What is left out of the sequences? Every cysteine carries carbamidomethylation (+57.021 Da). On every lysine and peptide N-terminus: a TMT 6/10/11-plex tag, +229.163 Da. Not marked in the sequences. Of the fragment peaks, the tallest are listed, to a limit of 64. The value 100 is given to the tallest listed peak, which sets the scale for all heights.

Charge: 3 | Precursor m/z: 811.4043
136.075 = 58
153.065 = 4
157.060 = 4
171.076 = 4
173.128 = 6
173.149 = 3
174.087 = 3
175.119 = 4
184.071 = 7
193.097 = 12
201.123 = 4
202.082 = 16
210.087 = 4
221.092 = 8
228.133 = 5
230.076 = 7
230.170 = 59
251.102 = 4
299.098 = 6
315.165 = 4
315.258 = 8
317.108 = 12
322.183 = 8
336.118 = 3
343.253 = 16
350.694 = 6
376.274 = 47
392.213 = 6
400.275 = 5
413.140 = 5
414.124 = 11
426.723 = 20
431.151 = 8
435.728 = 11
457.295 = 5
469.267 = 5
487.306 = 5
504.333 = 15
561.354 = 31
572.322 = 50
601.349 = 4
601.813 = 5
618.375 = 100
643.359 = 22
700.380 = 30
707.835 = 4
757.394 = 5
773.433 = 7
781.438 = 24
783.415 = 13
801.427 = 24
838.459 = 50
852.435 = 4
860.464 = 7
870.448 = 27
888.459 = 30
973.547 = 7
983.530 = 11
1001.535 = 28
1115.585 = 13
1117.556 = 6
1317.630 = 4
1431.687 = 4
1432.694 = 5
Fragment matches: 376.274 y1 +K | 504.333 y2 +Q | 561.354 y3 +G | 618.375 y4 +G | 781.438 y5 +Y | 838.459 y6 +G | 1317.630 y10 | 343.253 b1 +I | 400.275 b2 +G | 457.295 b3 +G | 572.322 b4 +D | 643.359 b5 +A | 700.380 b6 +G | 801.427 b7 +T | 888.459 b8 +S | 1001.535 b9 +L | 1115.585 b10 +N | 1431.687 b13 +SND | 487.306 y2-NH3 | 601.349 y4-NH3 | 783.415 b7-H2O | 870.448 b8-H2O | 983.530 b9-H2O | 315.258 a1 | 773.433 a7 | 860.464 a8 | 973.547 a9 | 173.128 internal SL-CO | 174.087 internal NS-CO | 184.071 internal NS-H2O | 193.097 internal YG-CO | 201.123 internal SL | 202.082 internal NS | 221.092 internal YG | 228.133 internal LN | 230.076 internal ND | 299.098 internal SND-H2O | 315.165 internal SLN | 317.108 internal SND | 336.118 internal DYG | 431.151 internal NSND | 136.075 Imm-Y | 230.170 intact tag | 1432.694 b13 13C
Sequence: IGGDAGTSLNSNDYGYGGQK
Chance of being right: 0.99
Mods: only the fixed ones; Chemical formula: C98[13C]8H164N26[15N]2O37; Calculated mass: 2431.2021 Da; Matched intensity: 87%; Bond coverage: 17 of 19; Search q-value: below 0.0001; Source protein: Far upstream element-binding protein 1 (Fubp1, Q91WJ8); Residues: 41-60; Species: Mus musculus

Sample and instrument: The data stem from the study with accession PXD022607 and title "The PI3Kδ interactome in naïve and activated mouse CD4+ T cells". Organism of origin: Mus musculus. Experimental condition: material: CD4+ T cell blasts; extract: streptavidin affinity purification; mixed: p110δ-AviTag vs control pull-down, unstimulated vs TCR-stimulated. The protease here was trypsin. Spectra from Q Exactive Plus, fragmentation method HCD.